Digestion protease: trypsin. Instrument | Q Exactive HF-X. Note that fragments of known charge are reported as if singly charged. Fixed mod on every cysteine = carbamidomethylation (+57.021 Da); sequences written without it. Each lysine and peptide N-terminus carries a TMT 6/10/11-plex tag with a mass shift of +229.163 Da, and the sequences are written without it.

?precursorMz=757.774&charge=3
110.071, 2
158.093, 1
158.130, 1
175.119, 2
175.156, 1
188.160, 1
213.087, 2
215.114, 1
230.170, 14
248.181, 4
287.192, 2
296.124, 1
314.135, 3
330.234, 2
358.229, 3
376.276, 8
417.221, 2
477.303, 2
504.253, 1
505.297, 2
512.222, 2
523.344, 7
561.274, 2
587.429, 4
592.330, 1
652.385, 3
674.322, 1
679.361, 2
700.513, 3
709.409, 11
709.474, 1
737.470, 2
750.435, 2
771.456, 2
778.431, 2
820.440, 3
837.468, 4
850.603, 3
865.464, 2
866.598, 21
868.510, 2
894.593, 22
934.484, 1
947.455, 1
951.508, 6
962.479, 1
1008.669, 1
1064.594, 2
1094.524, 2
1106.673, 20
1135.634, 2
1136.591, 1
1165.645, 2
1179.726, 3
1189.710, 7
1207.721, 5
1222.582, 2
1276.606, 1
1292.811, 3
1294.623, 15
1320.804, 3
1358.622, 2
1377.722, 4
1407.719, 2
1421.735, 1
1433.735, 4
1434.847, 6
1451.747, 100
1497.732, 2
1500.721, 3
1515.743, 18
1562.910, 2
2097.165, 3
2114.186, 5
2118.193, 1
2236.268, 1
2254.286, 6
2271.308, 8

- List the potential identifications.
  KLGHPDTLNQGEFK
Confidence: very high

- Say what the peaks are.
  110.071: imm. H, 230.170: whole tag, 296.124: int. PDT-H2O, 314.135: int. PDT, 376.276: y1, 523.344: y2, 587.429: b1, 652.385: y3, 700.513: b2, 709.409: y4, 820.440: y5-NH3, 837.468: y5, 866.598: a4, 894.593: b4, 934.484: y6-NH3, 951.508: y6, 1064.594: y7, 1106.673: b6, 1165.645: y8, 1179.726: a7, 1189.710: b7-H2O, 1207.721: b7, 1292.811: a8, 1320.804: b8, 1377.722: y10, 1434.847: b9, 1562.910: b10, 2271.308: precursor